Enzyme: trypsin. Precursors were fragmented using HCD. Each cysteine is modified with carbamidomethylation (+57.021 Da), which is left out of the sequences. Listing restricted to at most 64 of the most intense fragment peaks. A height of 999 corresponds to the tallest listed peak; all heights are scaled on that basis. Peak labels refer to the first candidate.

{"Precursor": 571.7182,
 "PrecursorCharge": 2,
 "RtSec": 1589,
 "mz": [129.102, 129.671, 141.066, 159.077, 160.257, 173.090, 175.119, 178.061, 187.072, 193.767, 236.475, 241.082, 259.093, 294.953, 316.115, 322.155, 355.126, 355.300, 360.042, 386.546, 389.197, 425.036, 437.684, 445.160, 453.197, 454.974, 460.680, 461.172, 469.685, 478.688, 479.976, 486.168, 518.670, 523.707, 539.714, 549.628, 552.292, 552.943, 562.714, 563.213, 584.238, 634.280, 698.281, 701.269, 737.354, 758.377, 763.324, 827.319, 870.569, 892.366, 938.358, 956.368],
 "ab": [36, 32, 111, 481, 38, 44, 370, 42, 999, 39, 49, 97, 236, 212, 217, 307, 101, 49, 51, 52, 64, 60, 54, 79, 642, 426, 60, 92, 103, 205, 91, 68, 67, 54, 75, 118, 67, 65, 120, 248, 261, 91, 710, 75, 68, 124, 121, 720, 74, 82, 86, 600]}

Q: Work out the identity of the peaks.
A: y1 (175.119), y2 (322.155), y3 (453.197), y4 (584.238), y5 (698.281), y6 (827.319), y7 (956.368), y7^2 (478.688), b2 (187.072), b3 (316.115), b4 (445.160), y3-CH4SO (389.197), y5-CH4SO (634.280), y6-CH4SO (763.324), y7-CH4SO (892.366), y7-H2O (938.358), y7-H2O^2 (469.685), a2 (159.077), precursor-H2O^2 (562.714), int. EE-H2O (241.082), int. EE (259.093)

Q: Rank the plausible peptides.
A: GEEENMMM(ox)R, probability 95%

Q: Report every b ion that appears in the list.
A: b2, b3 and b4.

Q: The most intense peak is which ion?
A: The peak at m/z 187.072 comes from b2, that is, the first 2 residues (GE), charge 1+.

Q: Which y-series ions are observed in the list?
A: y1, y2, y3, y4, y5, y6 and y7.

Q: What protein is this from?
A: Probable ATP-dependent RNA helicase DDX20 (DDX20, Q9UHI6), residues 416 to 424.